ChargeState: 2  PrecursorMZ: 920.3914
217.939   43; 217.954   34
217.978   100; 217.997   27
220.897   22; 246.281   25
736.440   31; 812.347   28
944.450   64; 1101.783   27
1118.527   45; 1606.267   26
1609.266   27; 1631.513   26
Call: DTPSSSM(ox)SSPNGNSSVNR
Reliability: about even
Observed mass: 1838.768 Da
Assigned peaks: {"y16++": 812.347, "y9": 944.450, "y11": 1118.527}

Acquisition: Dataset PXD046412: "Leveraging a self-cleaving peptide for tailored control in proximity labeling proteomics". Sample species: Homo sapiens. Sample conditions: material: cells; extract: streptavidin pull-down of biotinylated proteins. Protease used: trypsin. The instrument used was Q Exactive HF. These are deconvoluted peaks, so an ion of higher charge, the precursor included, can appear at its 1+ m/z.